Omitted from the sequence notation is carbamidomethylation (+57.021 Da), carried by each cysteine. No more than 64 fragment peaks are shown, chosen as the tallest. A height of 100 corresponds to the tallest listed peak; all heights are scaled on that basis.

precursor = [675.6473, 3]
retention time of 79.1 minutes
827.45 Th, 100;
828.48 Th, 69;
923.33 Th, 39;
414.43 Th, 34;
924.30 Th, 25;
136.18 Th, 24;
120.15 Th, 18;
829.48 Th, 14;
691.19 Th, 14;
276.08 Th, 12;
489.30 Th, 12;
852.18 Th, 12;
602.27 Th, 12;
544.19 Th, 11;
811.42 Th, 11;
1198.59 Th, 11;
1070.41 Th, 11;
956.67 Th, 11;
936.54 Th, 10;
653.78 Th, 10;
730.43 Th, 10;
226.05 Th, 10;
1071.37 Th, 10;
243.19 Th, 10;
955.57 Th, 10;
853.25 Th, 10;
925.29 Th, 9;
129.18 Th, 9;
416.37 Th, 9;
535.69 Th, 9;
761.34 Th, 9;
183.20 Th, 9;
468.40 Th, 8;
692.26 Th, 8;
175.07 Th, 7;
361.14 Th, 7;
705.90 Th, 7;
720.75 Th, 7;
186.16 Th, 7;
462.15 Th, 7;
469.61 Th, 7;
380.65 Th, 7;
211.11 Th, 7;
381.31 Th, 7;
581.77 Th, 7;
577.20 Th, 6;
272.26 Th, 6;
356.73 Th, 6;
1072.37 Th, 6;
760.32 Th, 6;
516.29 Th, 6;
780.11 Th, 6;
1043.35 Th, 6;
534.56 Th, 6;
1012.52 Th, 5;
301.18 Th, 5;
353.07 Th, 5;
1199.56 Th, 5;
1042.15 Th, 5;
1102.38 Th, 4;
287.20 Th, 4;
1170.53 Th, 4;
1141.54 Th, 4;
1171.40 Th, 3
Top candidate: HYN(deam)EFCAFQPQIQSVR - 85%
Modified residues: deamidation on N3 | Molecular formula: C90H129N25O27S | Monoisotopic mass: 2023.9210 Da | Precursor error: -0.5 ppm | Matched intensity: 56% | Cleavages seen: 10 of 15 | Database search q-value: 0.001 | From protein: Beta-crystallin B1 (crybb1, Q6DGZ8) | Location: 197-212 | Observed mass: 2023.920 Da | Residues the ladder does not order: H1-Y2, N3-C6, S14-V15
Peak labels: 120.15 Imm-F, 136.18 Imm-Y, 175.07 y1, 301.18 b2, 361.14 y3, 414.43 y7^2, 462.15 b7^2, 489.30 y4, 535.69 b8^2, 602.27 y5, 730.43 y6, 827.45 y7, 828.48 y7 iso1, 852.18 b6, 923.33 b7, 924.30 b7 iso1, 955.57 y8, 1070.41 b8, 1198.59 b9, 1199.56 b9 iso1

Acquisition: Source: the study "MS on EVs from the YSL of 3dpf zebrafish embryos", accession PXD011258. The biological material was derived from Danio rerio. Sample conditions: material: extracellular vesicles. Cleavage enzyme: trypsin. Mass spectrometer LTQ Orbitrap, fragmentation HCD. Fragment tolerance: 0.5 m/z.